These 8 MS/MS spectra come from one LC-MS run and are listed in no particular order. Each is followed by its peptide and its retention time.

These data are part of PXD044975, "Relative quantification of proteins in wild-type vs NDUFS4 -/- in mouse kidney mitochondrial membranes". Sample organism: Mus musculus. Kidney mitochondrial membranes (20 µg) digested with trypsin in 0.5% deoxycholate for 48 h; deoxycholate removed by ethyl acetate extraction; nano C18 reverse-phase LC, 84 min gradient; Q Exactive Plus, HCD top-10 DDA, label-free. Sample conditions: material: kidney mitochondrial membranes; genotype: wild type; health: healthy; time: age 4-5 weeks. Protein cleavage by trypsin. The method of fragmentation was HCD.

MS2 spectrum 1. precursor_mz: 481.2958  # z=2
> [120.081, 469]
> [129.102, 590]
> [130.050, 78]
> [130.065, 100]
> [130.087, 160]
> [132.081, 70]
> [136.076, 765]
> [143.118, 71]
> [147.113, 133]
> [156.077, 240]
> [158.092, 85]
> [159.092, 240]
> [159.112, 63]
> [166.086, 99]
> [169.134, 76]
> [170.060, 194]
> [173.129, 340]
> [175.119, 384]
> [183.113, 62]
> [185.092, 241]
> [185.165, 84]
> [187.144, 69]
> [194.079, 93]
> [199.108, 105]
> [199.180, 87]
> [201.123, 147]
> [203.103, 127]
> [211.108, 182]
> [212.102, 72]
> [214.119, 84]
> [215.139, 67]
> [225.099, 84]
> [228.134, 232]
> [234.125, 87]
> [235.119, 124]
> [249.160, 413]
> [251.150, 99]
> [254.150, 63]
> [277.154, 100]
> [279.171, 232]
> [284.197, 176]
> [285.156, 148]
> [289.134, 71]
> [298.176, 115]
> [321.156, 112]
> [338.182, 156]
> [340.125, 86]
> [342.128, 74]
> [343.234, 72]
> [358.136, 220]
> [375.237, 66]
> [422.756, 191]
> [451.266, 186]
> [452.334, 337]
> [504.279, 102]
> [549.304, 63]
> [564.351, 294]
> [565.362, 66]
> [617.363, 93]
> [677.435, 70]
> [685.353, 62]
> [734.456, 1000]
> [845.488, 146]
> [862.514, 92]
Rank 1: VQGIIIYR (prob. 0.99)
Interpreted peaks: 136.076 immonium Y, 158.092 y1-NH3, 175.119 y1, 211.108 b2-NH3, 228.134 b2, 284.197 internal GII, 285.156 b3, 321.156 y2-NH3, 338.182 y2, 451.266 y3, 564.351 y4, 677.435 y5, 734.456 y6, 845.488 y7-NH3, 862.514 y7
Retention time: 32.7 min

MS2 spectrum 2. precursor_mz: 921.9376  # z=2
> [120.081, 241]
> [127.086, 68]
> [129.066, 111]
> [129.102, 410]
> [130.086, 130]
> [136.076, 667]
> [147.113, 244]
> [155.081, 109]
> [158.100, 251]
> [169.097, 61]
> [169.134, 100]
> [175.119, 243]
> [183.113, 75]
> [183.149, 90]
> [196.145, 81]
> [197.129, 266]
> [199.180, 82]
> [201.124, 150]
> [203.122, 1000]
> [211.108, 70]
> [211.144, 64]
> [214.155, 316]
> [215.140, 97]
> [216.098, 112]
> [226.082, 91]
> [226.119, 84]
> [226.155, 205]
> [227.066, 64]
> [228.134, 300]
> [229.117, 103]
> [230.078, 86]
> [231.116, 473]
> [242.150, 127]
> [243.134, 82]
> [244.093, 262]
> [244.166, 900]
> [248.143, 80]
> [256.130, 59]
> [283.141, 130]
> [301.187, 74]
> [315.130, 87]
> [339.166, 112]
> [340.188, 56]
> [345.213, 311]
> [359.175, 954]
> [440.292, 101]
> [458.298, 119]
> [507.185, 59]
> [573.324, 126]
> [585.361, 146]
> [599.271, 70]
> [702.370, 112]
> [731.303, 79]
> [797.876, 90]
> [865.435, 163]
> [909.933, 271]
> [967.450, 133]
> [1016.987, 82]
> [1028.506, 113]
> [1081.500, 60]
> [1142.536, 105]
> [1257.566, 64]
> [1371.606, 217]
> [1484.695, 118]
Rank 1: MVQINDNYYEDLTPK (prob. 0.90)
Interpreted peaks: 129.102 y1-H2O, 130.086 y1-NH3, 136.076 immonium Y, 147.113 y1, 197.129 internal LT-H2O, 201.124 internal DL-CO, 203.122 a2, 214.155 internal QI-CO, 215.140 internal LT, 226.155 y2-H2O, 228.134 internal VQ, 229.117 internal DL, 230.078 internal ND, 231.116 b2, 242.150 internal QI, 244.166 y2, 345.213 y3, 359.175 b3, 458.298 y4, 507.185 internal NDNY, 573.324 y5, 702.370 y6, 797.876 y13-H2O^2, 865.435 y7, 1142.536 y9, 1257.566 y10, 1371.606 y11, 1484.695 y12
Retention time: 45.0 min

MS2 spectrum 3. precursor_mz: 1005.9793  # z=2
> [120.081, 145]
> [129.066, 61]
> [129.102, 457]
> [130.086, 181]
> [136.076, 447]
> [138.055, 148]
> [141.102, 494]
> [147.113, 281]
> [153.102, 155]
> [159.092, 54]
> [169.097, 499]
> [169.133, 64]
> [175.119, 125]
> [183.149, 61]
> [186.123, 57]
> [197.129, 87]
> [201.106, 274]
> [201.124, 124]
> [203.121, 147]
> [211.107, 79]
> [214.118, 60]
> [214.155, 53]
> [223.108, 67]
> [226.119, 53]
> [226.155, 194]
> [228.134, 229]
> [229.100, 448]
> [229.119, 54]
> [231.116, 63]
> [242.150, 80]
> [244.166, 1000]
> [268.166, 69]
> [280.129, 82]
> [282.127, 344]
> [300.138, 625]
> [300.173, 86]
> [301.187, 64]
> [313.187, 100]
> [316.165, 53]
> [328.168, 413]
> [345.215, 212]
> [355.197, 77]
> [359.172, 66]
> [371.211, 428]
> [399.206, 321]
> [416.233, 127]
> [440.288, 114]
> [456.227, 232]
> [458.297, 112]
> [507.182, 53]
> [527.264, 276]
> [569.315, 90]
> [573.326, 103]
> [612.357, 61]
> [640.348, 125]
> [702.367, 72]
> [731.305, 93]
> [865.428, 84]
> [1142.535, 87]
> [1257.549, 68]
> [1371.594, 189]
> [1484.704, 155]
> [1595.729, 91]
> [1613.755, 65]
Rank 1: APMVQINDNYYEDLTPK (prob. 0.99)
Interpreted peaks: 129.102 y1-H2O, 130.086 y1-NH3, 136.076 immonium Y, 141.102 a2, 147.113 y1, 169.097 b2, 201.106 internal PM-CO, 201.124 internal DL-CO, 203.121 internal MV-CO, 214.155 internal QI-CO, 226.155 y2-H2O, 228.134 internal VQ, 229.100 internal PM, 229.119 internal DL, 231.116 internal MV, 242.150 internal QI, 244.166 y2, 282.127 b3-H2O, 300.138 b3, 328.168 internal PMV, 345.215 y3, 359.172 internal MVQ, 371.211 a4, 399.206 b4, 440.288 y4-H2O, 456.227 internal PMVQ, 458.297 y4, 507.182 internal NDNY, 527.264 b5, 569.315 internal PMVQI, 573.326 y5, 612.357 a6, 640.348 b6, 702.367 y6, 865.428 y7, 1142.535 y9, 1371.594 y11, 1595.729 y13-NH3
Retention time: 48.3 min

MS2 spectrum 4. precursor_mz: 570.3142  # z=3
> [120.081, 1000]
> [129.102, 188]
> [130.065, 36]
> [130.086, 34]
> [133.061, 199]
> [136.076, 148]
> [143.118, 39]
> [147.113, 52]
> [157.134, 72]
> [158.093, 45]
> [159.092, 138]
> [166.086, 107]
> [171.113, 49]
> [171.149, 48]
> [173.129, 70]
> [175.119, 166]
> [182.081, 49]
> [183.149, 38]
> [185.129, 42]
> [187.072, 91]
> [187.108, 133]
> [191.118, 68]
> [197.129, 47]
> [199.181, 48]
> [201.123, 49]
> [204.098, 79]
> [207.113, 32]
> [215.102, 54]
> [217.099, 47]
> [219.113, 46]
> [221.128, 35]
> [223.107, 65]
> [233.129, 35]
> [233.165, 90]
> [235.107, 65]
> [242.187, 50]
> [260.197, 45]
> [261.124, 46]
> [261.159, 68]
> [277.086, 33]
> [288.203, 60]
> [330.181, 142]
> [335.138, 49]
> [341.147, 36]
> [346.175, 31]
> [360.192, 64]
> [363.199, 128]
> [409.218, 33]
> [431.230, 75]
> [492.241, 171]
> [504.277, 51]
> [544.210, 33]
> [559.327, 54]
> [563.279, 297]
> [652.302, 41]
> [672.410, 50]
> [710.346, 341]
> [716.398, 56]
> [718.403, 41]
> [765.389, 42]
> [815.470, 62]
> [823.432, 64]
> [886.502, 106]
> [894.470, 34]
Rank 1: DVLKPYVAIFAESTR (prob. 0.99)
Interpreted peaks: 120.081 immonium F, 136.076 immonium Y, 143.118 internal VA-CO, 157.134 internal AI-CO, 158.093 y1-NH3, 171.113 internal VA, 175.119 y1, 185.129 internal AI, 187.108 a2, 191.118 internal FA-CO, 215.102 b2, 219.113 internal FA, 233.129 internal PY-CO, 233.165 internal IF-CO, 242.187 internal LK, 261.124 internal PY, 261.159 internal IF, 346.175 y3-NH3, 360.192 internal PYV, 363.199 y3, 431.230 internal PYVA, 492.241 y4, 563.279 y5, 710.346 y6, 716.398 b6, 815.470 b7, 823.432 y7, 886.502 b8, 894.470 y8
Retention time: 50.9 min

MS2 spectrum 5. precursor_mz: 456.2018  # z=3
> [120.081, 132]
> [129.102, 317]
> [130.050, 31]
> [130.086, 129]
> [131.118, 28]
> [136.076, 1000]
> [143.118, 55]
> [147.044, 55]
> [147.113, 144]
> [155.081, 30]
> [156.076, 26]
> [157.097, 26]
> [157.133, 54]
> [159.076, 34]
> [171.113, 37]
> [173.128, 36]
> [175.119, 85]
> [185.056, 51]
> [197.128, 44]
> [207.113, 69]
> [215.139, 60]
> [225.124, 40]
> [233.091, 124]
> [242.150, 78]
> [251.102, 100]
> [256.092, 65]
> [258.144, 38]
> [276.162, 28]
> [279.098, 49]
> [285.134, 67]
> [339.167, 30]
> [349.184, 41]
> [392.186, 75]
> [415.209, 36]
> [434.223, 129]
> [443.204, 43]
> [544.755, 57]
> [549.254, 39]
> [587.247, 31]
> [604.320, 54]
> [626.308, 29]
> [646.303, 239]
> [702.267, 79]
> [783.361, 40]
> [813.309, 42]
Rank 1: YDSAFHPDTGEK (prob. 0.99)
Interpreted peaks: 120.081 immonium F, 129.102 y1-H2O, 130.086 y1-NH3, 136.076 immonium Y, 147.113 y1, 159.076 internal SA, 251.102 a2, 258.144 y2-H2O, 279.098 b2, 285.134 internal FH, 392.186 y7^2, 434.223 y4, 443.204 internal SAFH, 544.755 y10^2, 549.254 y5, 646.303 y6, 783.361 y7
Retention time: 19.1 min

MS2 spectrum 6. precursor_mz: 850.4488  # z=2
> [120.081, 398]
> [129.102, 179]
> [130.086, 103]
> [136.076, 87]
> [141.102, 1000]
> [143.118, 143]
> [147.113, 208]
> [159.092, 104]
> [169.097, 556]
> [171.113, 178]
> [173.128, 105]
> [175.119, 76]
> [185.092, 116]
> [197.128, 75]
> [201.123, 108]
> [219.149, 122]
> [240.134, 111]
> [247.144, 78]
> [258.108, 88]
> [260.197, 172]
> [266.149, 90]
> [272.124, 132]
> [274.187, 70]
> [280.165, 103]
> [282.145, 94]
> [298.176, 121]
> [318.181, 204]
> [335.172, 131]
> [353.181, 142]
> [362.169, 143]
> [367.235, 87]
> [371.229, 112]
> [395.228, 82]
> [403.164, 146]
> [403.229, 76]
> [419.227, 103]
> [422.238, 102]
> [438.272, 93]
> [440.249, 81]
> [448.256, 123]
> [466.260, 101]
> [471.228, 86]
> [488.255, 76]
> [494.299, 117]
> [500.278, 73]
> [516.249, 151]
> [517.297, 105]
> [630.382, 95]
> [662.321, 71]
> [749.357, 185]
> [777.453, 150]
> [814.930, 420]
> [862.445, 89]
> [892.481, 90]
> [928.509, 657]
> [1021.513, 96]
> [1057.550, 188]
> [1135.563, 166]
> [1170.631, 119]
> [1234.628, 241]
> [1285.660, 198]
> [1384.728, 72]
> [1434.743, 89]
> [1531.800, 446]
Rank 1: APPSIVNEDFLQELK (prob. 0.99)
Interpreted peaks: 120.081 immonium F, 129.102 y1-H2O, 130.086 y1-NH3, 141.102 a2, 147.113 y1, 169.097 b2, 173.128 internal SI-CO, 185.092 internal PS, 201.123 internal SI, 258.108 internal QE, 260.197 y2, 266.149 b3, 280.165 internal PSI-H2O, 282.145 internal PPS, 298.176 internal PSI, 335.172 b4-H2O, 353.181 b4, 371.229 y3-H2O, 395.228 internal PPSI, 448.256 b5-H2O, 494.299 internal PPSIV, 517.297 y4, 630.382 y5, 777.453 y6, 814.930 y14^2, 892.481 y7, 1021.513 y8, 1135.563 y9, 1234.628 y10, 1434.743 y12, 1531.800 y13
Retention time: 54.7 min

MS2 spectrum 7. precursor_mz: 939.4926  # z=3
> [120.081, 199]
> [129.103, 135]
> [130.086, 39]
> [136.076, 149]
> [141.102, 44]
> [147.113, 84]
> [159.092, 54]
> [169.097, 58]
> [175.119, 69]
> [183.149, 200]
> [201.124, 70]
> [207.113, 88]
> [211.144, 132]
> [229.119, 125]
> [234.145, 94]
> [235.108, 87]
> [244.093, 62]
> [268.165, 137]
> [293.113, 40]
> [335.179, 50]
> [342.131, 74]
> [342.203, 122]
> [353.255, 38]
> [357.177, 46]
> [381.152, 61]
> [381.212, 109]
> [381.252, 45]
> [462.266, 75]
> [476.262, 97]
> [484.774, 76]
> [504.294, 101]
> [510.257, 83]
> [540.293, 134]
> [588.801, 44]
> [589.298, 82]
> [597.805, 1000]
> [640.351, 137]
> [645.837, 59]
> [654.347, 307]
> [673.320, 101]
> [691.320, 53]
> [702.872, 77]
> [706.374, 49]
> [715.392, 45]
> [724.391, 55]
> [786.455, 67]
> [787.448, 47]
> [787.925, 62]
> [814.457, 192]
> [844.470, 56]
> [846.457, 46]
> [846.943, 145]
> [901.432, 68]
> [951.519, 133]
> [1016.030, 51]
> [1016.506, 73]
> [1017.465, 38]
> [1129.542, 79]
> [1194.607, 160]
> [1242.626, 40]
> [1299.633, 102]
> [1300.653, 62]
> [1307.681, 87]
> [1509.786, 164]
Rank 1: AYIRPGGVHQDLPLGLLDDIYEFSK (prob. 0.99)
Interpreted peaks: 120.081 immonium F, 129.103 y1-H2O, 130.086 y1-NH3, 136.076 immonium Y, 147.113 y1, 183.149 internal LP-CO, 201.124 internal DL-CO, 207.113 a2, 211.144 internal LP, 229.119 internal DL, 234.145 y2, 235.108 b2, 244.093 internal QD, 268.165 internal PLG, 293.113 internal YE, 342.203 internal LLD, 357.177 internal QDL, 381.152 internal HQD, 381.212 y3, 381.252 internal LPLG, 476.262 b9^2, 504.294 b4, 510.257 y4, 540.293 b10^2, 588.801 b11-H2O^2, 589.298 b11-NH3^2, 597.805 b11^2, 640.351 b6-H2O, 645.837 b12-NH3^2, 654.347 b12^2, 673.320 y5, 702.872 b13^2, 715.392 b7, 787.925 b15^2, 814.457 b8, 844.470 b16^2, 901.432 y7, 951.519 b9, 1016.030 b19^2, 1129.542 y9, 1194.607 b11, 1242.626 y10, 1307.681 b12, 1509.786 y13
Retention time: 62.4 min

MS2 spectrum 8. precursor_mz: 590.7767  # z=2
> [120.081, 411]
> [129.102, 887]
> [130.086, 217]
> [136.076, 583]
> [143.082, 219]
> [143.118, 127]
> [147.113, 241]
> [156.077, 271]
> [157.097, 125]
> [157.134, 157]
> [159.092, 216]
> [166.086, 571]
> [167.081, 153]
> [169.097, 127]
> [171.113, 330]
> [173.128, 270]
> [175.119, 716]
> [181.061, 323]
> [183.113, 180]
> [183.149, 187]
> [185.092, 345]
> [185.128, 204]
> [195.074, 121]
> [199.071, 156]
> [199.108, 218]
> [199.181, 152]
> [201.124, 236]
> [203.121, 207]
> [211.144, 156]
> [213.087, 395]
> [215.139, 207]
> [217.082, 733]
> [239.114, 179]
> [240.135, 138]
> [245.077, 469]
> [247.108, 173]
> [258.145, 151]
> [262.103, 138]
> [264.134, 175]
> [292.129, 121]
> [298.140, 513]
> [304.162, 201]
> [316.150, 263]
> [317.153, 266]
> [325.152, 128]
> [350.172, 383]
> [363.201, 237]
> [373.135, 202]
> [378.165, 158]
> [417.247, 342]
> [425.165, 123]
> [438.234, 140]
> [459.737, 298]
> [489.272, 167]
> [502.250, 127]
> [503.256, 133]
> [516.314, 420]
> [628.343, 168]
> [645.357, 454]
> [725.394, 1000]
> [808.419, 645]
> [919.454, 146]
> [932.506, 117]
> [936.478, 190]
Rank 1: DEQYEVIER (prob. 0.99)
Interpreted peaks: 136.076 immonium Y, 175.119 y1, 217.082 a2, 245.077 b2, 304.162 y2, 373.135 b3, 417.247 y3, 459.737 y7-H2O^2, 516.314 y4, 645.357 y5, 808.419 y6, 919.454 y7-NH3, 936.478 y7
Retention time: 27.8 min